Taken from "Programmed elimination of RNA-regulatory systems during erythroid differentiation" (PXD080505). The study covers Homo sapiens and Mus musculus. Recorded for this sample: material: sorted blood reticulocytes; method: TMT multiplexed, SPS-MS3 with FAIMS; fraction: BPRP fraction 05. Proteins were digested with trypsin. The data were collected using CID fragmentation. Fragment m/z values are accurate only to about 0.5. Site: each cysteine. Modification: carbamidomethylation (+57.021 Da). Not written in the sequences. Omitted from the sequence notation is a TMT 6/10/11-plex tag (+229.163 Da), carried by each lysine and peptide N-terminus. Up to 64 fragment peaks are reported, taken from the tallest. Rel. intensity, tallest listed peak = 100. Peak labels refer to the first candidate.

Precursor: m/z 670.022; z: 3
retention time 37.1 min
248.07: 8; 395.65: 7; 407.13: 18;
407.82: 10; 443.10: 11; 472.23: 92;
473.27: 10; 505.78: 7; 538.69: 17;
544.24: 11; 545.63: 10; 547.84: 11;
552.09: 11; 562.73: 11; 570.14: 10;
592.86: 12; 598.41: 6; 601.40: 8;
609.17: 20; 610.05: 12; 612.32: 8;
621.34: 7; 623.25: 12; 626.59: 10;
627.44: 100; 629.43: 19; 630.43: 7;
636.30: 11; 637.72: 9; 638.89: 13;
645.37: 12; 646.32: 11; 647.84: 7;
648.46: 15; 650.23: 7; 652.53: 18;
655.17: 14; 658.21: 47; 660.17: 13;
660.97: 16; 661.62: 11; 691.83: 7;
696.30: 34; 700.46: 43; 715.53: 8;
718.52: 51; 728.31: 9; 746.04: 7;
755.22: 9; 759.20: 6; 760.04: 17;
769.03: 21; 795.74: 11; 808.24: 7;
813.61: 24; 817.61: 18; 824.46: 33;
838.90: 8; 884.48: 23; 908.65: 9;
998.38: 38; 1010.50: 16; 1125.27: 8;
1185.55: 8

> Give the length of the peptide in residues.
16 residues.

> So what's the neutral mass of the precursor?
2007.044 Da; that is (m/z − 1.00728) times 3.

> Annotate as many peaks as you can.
  472.23 y4+
  609.17 y5+ +H
  696.30 y6+ +S
  824.46 y7+ +Q
  1010.50 y8+ +W
  505.78 y8++
  562.73 y9++ +N
  598.41 y10++ +A
  655.17 y11++ +L
  629.43 b4+
  813.61 b6+ +AL
  884.48 b7+ +A
  998.38 b8+ +N
  592.86 b9++ +W
  769.03 b12++ +QSH
  817.61 b13++ +P
  612.32 b4-NH3+
  647.84 b10-H2O++
  760.04 b12-H2O++
  908.65 b15-H2O++
  700.46 b5+ or b11++
  473.27 y4+ 13C
  630.43 b4+ 13C

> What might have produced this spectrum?
GDQVALANWQSHPSLR, probability 99%

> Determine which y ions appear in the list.
y4, y5, y6, y7, y8, y9, y10 and y11.

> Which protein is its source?
Translation initiation factor eIF2B subunit delta (Eif2b4, Q61749, Mus musculus), residues 469 to 484.

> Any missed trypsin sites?
There are none.